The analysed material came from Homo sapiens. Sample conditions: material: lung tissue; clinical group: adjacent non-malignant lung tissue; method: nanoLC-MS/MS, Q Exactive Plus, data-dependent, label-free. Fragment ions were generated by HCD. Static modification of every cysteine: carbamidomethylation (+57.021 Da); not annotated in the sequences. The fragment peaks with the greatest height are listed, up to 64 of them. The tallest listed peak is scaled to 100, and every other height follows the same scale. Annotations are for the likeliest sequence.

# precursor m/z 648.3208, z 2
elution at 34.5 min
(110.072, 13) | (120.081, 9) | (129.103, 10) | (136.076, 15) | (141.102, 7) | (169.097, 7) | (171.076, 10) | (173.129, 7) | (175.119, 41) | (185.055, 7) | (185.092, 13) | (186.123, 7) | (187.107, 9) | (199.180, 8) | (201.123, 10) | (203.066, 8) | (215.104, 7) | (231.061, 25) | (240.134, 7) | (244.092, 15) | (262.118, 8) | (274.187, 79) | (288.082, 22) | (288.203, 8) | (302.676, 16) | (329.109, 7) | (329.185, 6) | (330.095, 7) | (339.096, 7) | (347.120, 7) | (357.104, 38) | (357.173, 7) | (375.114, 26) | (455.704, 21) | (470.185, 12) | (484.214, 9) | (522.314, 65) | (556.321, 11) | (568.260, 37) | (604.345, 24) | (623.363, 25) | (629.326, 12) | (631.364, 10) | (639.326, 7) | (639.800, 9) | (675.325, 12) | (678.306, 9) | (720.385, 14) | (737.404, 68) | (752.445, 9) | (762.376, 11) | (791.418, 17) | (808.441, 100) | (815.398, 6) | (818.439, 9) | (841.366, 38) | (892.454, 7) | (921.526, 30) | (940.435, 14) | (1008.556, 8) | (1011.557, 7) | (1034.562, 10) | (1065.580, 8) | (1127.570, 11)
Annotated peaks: y1 at 175.12 | y2 at 288.20 | y4 at 522.31 | y5 at 623.36 | y6 at 737.40 | y7 at 808.44 | y8 at 921.53 | y9 at 1008.56 | y10 at 1065.58 | b2 at 231.06 | b3 at 288.08 | b4 at 375.11 | y6-17 at 720.39 | y7-17 at 791.42 | b4-18 at 357.10 | b5-18 at 470.19 | a2 at 203.07 | a4 at 347.12 | int. SL-28 at 173.13 | int. SL at 201.12 | imm. H at 110.07
Peptide call: DN[+0.9840]GSLANTPHLR - 0.99
Chemical formula: C53H86N18O20 | Calculated mass: 1294.6266 Da | Source protein: Decorin (DCN, P07585) | Residues: 261-272 | Species: Homo sapiens | Observed mass: 1294.627 Da